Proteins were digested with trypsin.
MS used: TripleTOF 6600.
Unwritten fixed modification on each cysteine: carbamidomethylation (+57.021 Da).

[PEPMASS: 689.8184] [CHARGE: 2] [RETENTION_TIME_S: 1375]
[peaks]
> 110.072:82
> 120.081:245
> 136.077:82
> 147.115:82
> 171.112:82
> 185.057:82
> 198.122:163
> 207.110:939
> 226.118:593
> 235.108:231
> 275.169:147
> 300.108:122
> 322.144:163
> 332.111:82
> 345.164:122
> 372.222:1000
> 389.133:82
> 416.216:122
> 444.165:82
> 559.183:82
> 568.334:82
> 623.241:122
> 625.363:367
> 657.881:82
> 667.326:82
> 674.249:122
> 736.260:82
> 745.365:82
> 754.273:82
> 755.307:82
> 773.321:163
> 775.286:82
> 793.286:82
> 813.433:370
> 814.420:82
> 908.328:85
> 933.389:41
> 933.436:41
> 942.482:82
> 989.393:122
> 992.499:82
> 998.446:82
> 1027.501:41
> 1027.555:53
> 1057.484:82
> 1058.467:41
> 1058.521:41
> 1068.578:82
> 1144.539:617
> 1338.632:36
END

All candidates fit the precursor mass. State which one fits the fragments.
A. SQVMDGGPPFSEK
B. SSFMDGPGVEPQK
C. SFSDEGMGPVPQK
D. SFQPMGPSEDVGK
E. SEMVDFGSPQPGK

The answer is SFSDEGMGPVPQK, option C. The b and y ion matches total 2 for A, 5 for B, 14 for C, 3 for D and 1 for E.

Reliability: 0.99
Annotation:
ion	m/z
y3+	372.222
a2+	207.110
y11+	1144.539
int PQ	226.118
y8+	813.433
y6+	625.363
F immonium	120.081
b2+	235.108
int PQ-CO	198.122
b3+	322.144
y2+	275.169
b6+	623.241
b10-H2O+	989.393
b9+	908.328
y1+	147.115
int SDE	332.111
int SDEG	389.133
y5+	568.334
b7-H2O+	736.260
b7+	754.273
b8-H2O+	793.286
y9+	942.482
y10+	1057.484